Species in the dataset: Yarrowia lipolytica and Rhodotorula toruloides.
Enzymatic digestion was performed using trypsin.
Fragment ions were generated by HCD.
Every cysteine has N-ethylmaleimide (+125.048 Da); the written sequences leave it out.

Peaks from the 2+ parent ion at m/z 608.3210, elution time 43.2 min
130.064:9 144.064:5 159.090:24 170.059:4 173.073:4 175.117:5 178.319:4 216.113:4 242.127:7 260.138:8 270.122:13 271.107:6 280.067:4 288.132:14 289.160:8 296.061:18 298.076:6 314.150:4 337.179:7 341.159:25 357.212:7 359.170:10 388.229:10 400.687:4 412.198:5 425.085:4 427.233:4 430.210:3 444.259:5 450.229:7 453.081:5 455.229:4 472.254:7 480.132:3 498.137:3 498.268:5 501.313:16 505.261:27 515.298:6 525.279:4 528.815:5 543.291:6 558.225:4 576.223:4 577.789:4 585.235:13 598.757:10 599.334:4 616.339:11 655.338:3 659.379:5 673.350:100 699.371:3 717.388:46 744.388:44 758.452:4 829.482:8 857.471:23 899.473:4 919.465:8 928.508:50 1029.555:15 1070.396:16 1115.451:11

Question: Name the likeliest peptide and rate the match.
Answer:
- WTALAPAPSSSK | 0.99

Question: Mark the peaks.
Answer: 673.350 = y7 | 928.508 = y10 | 744.388 = y8 | 505.261 = y5 | 341.159 = b3-H2O | 159.090 = immonium W | 857.471 = y9 | 1029.555 = y11 | 288.132 = b2 | 270.122 = b2-H2O | 359.170 = b3 | 260.138 = a2 | 357.212 = internal TALA | 337.179 = y7^2 | 472.254 = b4 | 543.291 = b5 | 515.298 = a5 | 444.259 = a4 | 525.279 = b5-H2O | 655.338 = y7-H2O

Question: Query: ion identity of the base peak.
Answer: The peak at m/z 673.350 is y7: the last 7 residues (PAPSSSK), charge 1+.

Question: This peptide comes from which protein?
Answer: DNA primase (FGENESH: predicted gene_18.57, A0A0K3CSN8, Rhodotorula toruloides), residues 314 to 325.

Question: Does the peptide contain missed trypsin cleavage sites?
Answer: No, none.

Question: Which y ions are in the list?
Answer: y5, y7, y8, y9, y10 and y11.